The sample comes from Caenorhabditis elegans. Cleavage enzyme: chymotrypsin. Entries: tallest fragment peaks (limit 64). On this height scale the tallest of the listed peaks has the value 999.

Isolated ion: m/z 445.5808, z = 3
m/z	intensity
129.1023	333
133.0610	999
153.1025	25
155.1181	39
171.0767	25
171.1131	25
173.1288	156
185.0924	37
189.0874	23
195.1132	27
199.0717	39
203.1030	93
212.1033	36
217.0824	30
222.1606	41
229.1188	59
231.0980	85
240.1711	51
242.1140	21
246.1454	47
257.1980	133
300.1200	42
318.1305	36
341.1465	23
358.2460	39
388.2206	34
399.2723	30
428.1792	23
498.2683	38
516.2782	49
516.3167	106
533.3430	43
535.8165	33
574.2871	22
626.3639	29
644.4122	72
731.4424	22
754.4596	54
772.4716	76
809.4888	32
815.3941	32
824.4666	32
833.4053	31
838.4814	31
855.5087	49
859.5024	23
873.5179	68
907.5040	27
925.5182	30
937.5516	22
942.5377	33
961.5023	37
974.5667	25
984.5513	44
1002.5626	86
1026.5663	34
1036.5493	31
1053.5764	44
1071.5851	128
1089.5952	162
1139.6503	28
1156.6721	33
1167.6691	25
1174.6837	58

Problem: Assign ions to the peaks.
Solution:
129.1023	b2^2
133.0610	y1
171.0767	int TS-H2O
171.1131	b3-NH3^2
189.0874	int TS
199.0717	int ES-H2O
203.1030	int TE-CO
217.0824	int ES
229.1188	y2-NH3
231.0980	int TE
240.1711	b2-NH3
246.1454	y2
257.1980	b2
300.1200	int TES-H2O
318.1305	int TES
358.2460	b3
388.2206	int KTSA
516.3167	b5
644.4122	b6
754.4596	b7-H2O
772.4716	b7
855.5087	b8-H2O
873.5179	b8
974.5667	a9
984.5513	b9-H2O
1002.5626	b9
1071.5851	b10-H2O
1089.5952	b10

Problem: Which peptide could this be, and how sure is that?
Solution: KKTSAKQTESLN
Match confidence: near certain

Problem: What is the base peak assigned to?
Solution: The ion observed at m/z 133.0610 is y1. It represents the last residue (N), charge 1+.